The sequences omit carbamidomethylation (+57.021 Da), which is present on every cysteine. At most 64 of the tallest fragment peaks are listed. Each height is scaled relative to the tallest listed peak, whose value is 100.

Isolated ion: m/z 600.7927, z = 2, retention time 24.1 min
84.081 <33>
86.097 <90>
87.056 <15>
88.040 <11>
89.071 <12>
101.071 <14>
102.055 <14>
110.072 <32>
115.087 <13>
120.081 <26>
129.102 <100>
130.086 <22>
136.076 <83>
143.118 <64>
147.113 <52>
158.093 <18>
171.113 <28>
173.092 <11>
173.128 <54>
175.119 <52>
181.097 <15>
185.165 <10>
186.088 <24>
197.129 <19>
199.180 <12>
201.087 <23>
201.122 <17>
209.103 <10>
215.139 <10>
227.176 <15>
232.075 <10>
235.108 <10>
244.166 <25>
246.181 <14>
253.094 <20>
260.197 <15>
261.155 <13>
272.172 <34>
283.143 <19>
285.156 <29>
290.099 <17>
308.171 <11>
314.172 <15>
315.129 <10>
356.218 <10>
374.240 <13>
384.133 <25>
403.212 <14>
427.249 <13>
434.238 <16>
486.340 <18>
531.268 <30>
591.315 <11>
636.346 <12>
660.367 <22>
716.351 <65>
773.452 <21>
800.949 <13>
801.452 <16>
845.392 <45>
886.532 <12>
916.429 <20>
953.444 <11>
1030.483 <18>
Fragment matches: 175.119 y1 | 272.172 y2 | 403.212 y3 | 531.268 y5 | 716.351 y7 | 845.392 y8 | 916.429 y9 | 1030.483 y10 | 171.113 b2 | 285.156 b3 | 158.093 y1-17 | 143.118 a2 | 315.129 int NAE | 86.097 imm(L/I) | 87.056 imm(N) | 101.071 imm(Q) | 102.055 imm(E)
Candidate: GINAEGQGAMPR [99%]
Matched intensity: 36% | Cleavages seen: 8 of 11 | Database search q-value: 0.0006

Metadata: The proteins had been digested by trypsin.